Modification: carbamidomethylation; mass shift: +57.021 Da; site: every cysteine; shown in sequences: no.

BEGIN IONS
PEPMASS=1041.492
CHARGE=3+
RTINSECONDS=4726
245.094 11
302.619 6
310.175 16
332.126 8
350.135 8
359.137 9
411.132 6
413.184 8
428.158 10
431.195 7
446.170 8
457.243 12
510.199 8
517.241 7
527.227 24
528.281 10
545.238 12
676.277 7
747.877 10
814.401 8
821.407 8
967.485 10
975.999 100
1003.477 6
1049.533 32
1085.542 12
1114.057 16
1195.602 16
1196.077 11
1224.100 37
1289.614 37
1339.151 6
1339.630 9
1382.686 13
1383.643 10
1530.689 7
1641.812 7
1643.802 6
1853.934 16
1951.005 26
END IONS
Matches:
1. NPM(ox)SVMGYEFPPLLQTTDRDSAQAFYK [0.99]
Modifications: oxidation on M3
Chemical formula: C139H208N34O44S2
Calculated mass: 3121.4525 Da
Matched intensity: 84%
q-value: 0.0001
Protein: Peptidase metallopeptidase domain-containing protein (ASPBRDRAFT_36076, A0A1L9UZ32)
Order not fixed by the main ion series: P2-M3, P12-L13, L14-D18, R19-D20, S21-Q23, Y26-K27
Fragment annotation:
m/z 245.094: int PM(ox)
m/z 310.175: y2+
m/z 332.126: int PM(ox)S
m/z 350.135: int GYE
m/z 359.137: b3+
m/z 428.158: b4-H2O+
m/z 431.195: int PM(ox)SV
m/z 446.170: b4+
m/z 457.243: y3+
m/z 517.241: a5+
m/z 527.227: b5-H2O+
m/z 528.281: y4+
m/z 545.238: b5+
m/z 676.277: b6+
m/z 814.401: y7+
m/z 967.485: y17-NH3++
m/z 975.999: y17++
m/z 1003.477: y26+++
m/z 1049.533: y18++
m/z 1085.542: y9+
m/z 1114.057: y19++
m/z 1195.602: y20++
m/z 1224.100: y21++
m/z 1289.614: y22++
m/z 1339.151: y23++
m/z 1382.686: y24++
m/z 1643.802: y14+
m/z 1853.934: y16+
m/z 1951.005: y17+

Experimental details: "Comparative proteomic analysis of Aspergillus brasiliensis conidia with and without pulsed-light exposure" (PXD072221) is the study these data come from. The sample material stems from Aspergillus brasiliensis CBS 101740. Experimental condition: strain: CBS 101740; material: conidia; treatment: pulsed light; dose: 1.24 J/cm2. Peptides were generated by digestion with trypsin. Source instrument: Q Exactive HF.